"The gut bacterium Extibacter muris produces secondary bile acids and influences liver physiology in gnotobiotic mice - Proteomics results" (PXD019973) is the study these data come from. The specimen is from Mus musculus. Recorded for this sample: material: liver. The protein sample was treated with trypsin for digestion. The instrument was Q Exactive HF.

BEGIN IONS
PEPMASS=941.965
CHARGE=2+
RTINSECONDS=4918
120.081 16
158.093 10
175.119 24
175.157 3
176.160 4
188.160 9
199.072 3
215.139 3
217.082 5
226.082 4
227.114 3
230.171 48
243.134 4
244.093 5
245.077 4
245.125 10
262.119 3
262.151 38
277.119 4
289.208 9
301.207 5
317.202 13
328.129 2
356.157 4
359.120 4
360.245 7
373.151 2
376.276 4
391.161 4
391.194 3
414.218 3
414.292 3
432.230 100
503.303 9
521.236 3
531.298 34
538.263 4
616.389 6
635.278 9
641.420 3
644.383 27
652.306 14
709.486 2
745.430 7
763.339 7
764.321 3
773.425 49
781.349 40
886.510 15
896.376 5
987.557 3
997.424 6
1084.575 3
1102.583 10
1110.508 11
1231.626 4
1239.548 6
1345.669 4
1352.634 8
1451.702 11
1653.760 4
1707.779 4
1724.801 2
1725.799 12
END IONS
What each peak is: 175.119 y1 | 262.151 y2 | 391.194 y3 | 538.263 y4 | 652.306 y5 | 781.349 y6 | 896.376 y7 | 997.424 y8 | 1110.508 y9 | 1239.548 y10 | 1352.634 y11 | 1451.702 y12 | 317.202 b1 | 432.230 b2 | 531.298 b3 | 644.383 b4 | 773.425 b5 | 886.510 b6 | 987.557 b7 | 1102.583 b8 | 1231.626 b9 | 1345.669 b10 | 158.093 y1-17 | 245.125 y2-17 | 521.236 y4-17 | 635.278 y5-17 | 763.339 y6-18 | 764.321 y6-17 | 414.218 b2-18 | 1084.575 b8-18 | 289.208 a1 | 503.303 a3 | 616.389 a4 | 745.430 a5 | 199.072 int(TD-18) | 215.139 int(LT) | 217.082 int(TD) | 226.082 int(EN-18) | 243.134 int(LE) | 244.093 int(EN) | 245.077 int(DE) | 262.119 int(NF) | 277.119 int(FE) | 359.120 int(DEN) | 373.151 int(ENF-18) | 391.161 int(ENF) | 120.081 Imm-F | 230.171 intact tag
Candidates:
1. [TMT6plex]-SDVLELTDENFESR | 99%
Cleavages seen: 13 of 13 | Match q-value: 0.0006 | Protein match: Protein disulfide-isomerase A3 (Pdia3, P27773) | Protein positions: 25-38 | Protein's organism: Mus musculus | Measured neutral mass: 1881.915 Da